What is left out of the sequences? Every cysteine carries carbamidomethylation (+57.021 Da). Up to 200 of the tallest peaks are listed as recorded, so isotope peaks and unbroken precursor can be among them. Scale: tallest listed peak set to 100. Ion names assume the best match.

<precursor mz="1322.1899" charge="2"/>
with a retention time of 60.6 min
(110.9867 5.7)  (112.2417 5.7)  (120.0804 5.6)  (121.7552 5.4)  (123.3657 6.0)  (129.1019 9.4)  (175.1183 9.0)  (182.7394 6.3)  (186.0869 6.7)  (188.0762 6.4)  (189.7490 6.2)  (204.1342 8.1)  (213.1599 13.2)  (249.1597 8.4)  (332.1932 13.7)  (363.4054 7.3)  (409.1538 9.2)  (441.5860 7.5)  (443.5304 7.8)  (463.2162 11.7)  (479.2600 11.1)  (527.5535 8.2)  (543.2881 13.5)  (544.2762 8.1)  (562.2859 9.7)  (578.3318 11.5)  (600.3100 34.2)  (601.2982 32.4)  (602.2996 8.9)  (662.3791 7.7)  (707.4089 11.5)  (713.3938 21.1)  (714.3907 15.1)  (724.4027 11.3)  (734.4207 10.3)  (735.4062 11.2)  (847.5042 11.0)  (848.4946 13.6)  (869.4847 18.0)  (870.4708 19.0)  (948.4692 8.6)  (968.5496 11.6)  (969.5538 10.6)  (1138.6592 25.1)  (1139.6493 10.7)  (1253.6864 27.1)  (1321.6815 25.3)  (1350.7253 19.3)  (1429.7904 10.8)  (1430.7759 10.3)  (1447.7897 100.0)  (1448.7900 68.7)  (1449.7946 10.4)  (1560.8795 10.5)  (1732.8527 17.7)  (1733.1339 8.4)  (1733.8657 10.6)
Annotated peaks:
120.0804  F immonium
129.1019  y1-H2O
186.0869  internal GAG
204.1342  y2
213.1599  b2
332.1932  y4
409.1538  internal NFM[Oxidation]
463.2162  internal LFSD
543.2881  y6
544.2762  b5-H2O
562.2859  b5
600.3100  y7
713.3938  y8
714.3907  y8 iso1
724.4027  y16²⁺
869.4847  y10
968.5496  y11
969.5538  y11 iso1
1138.6592  y13
1253.6864  y14
1350.7253  y15
1430.7759  y16-NH3
1447.7897  y16
1448.7900  y16 iso1
1449.7946  y16 iso2
1560.8795  y17
Sequence: VLFSDLNFM[Oxidation]LPPN[Deamidated]GIVGVIGPNGAGK (high, 99%)
Mods: oxidation on M9 and deamidation on N13
Chemical formula: C121H191N29O35S
Theoretical neutral mass: 2642.3778 Da
Error: -4.8 ppm
Matched intensity: 60%
Bonds covered: 14 of 25
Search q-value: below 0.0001
Source protein: Energy-dependent translational throttle protein EttA (ettA, A0A246EX97)
Location: 348-373
Measured neutral mass: 2642.365 Da

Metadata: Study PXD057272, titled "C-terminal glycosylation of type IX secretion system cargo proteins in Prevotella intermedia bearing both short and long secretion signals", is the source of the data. Biological source: Prevotella intermedia ATCC 25611 = DSM 20706. Sample conditions: strain: ATCC 25611; medium: brain-heart infusion and tryptic soy broth with hemin, vitamin K and cysteine; time: 24 h growth. Protease: trypsin. Recorded on Orbitrap Fusion Lumos.